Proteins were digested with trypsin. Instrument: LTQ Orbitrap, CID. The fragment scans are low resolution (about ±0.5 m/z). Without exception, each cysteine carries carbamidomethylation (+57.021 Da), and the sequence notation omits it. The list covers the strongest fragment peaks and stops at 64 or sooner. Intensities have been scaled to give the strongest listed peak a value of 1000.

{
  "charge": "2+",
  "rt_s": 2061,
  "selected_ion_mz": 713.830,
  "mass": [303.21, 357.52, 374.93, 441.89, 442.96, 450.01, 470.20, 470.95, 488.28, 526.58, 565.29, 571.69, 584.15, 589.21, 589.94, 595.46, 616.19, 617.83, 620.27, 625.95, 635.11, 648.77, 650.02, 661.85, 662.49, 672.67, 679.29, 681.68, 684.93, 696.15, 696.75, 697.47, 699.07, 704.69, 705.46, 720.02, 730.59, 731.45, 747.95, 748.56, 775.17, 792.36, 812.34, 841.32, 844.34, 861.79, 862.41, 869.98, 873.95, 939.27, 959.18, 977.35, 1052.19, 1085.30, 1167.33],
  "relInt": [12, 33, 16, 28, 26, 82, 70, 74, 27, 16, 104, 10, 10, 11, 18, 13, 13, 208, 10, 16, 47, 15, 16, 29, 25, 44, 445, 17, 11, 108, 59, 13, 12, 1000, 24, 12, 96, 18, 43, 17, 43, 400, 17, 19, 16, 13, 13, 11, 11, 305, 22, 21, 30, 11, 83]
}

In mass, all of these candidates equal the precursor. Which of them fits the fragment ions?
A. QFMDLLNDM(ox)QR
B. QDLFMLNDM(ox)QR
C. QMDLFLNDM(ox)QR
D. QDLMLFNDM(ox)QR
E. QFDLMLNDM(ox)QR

C, that is, QMDLFLNDM(ox)QR.

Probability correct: 99%
Annotation:
mz,ion
450.01,y3
470.95,b4-NH3
488.28,b4
565.29,y4
635.11,b5
679.29,y5
704.69,parent-H2O^2
775.17,y6-NH3
792.36,y6
939.27,y7
959.18,b8-H2O
977.35,b8
1052.19,y8
1167.33,y9